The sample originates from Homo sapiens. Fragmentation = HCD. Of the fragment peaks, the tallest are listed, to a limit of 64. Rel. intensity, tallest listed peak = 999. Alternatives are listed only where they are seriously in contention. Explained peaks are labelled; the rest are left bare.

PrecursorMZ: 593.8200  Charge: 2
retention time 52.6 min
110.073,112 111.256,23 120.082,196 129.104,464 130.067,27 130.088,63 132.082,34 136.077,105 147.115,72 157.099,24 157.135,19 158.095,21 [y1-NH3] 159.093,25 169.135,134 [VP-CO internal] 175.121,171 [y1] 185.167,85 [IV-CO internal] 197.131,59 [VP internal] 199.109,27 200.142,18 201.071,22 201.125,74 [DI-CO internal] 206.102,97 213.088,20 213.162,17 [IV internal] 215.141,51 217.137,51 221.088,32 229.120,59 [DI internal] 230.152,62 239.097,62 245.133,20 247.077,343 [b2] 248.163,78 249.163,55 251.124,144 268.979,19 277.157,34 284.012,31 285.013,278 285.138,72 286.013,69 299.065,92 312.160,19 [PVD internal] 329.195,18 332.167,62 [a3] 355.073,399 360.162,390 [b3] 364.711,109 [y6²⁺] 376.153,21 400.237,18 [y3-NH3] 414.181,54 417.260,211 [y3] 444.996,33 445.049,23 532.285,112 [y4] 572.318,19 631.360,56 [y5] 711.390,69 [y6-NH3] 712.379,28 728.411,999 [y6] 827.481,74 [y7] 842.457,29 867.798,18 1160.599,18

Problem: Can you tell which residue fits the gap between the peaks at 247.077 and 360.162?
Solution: With a residue mass of 113.084, leucine or isoleucine (L/I) matches the gap of 113.085.

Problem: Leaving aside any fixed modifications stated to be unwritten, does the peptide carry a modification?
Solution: Modifications to report: none.

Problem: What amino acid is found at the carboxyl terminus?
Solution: Arginine, R.

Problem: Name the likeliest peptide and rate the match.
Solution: MDIVPVDNKR (99%)

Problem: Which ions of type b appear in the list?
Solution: b2 and b3.

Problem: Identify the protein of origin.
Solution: T-box transcription factor TBX15 (TBX15, Q96SF7), residues 163 to 172 (shared; other genes: 2).

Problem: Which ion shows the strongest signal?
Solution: mz=728.411; ion=y6; description=the last 6 residues (PVDNKR), charge 1+